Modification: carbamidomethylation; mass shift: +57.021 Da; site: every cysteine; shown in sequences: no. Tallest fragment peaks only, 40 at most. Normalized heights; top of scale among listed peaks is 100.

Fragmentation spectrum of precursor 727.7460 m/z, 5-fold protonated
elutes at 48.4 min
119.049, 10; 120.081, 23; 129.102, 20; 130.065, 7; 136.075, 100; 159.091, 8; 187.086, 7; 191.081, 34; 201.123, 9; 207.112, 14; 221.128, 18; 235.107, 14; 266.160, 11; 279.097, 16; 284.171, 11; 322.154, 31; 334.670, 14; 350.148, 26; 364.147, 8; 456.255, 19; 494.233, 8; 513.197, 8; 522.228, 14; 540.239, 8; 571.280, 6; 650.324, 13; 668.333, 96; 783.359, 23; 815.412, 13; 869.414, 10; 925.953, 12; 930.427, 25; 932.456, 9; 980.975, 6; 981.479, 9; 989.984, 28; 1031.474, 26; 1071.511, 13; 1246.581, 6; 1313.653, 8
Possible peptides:
1. YWTSKPEPSTREQFLQYAYDITFDPDTAHK, probability 90%
Elemental formula: C167H236N40O52 | Theoretical neutral mass: 3633.7052 Da | Precursor error: -3.2 ppm | Share of listed intensity explained: 82% | Species: Homo sapiens | Neutral mass: 3633.694 Da | Order not shown by the fragments: Y1-W2, T3-F14, A18-I21, T27-A28, H29-K30
Peak labels: imm F = 120.081 | y1-H2O = 129.102 | imm Y = 136.075 | imm W = 159.091 | internal YA-CO = 207.112 | internal YA = 235.107 | y2-H2O = 266.160 | internal YD = 279.097 | y2 = 284.171 | a2 = 322.154 | y6++ = 334.670 | b2 = 350.148 | internal TFD = 364.147 | y4 = 456.255 | internal YAYD = 513.197 | internal PDTAH = 522.228 | y5 = 571.280 | y6-H2O = 650.324 | y6 = 668.333 | y7 = 783.359 | b14++ = 869.414 | b15++ = 925.953 | y8 = 930.427 | b16-H2O++ = 980.975 | b16-H2O++ iso1 = 981.479 | b16++ = 989.984 | y9 = 1031.474 | b17++ = 1071.511

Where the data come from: Sample organism: Homo sapiens. The protease here was trypsin. Precursor fragmentation: HCD.